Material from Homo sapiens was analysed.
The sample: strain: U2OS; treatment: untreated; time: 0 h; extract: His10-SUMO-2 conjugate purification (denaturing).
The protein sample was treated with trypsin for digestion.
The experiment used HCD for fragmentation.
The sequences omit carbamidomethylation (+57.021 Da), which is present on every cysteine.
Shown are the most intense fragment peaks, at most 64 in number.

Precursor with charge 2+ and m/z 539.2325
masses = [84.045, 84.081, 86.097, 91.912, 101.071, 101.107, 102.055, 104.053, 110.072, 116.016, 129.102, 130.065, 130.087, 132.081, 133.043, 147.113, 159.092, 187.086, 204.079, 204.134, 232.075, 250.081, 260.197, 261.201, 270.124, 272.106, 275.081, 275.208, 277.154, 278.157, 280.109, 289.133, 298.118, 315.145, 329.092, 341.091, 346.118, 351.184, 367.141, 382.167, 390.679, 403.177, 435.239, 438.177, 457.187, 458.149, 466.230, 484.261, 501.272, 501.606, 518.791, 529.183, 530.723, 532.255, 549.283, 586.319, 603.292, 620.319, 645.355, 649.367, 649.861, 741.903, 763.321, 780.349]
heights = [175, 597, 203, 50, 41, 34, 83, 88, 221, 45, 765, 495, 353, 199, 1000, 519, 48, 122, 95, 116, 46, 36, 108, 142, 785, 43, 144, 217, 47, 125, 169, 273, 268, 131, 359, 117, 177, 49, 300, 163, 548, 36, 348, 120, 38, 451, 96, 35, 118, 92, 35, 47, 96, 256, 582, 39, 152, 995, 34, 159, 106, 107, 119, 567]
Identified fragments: 147.113 is y1 +K, 275.208 is y2 +K, 435.239 is y3 +C, 549.283 is y4 +N, 620.319 is y5 +A, 780.349 is y6 +C, 390.679 is y6(2+), 298.118 is b2 +(-17.03)-QW, 458.149 is b3 +C, 529.183 is b4 +A, 129.102 is y1-18, 130.087 is y1-17, 532.255 is y4-17, 603.292 is y5-17, 763.321 is y6-17, 382.167 is y6-17(2+), 280.109 is b2-18, 84.045 is a1, 270.124 is a2, 530.723 is p-17(2+), 204.079 is int. CA-28, 232.075 is int. CA, 275.081 is int. NC, 289.133 is int. CK, 346.118 is int. CAN, 403.177 is int. NCK, 84.081 is imm. K-17, 101.071 is imm. Q, 101.107 is imm. K, 133.043 is imm. C(cam), 159.092 is imm. W
Peptide matches: {"(-17.03)-QWCANCKK": "very strong, 99%"}
Calculated monoisotopic mass: 1076.4532 Da; Matched intensity: 71%; Organism: Homo sapiens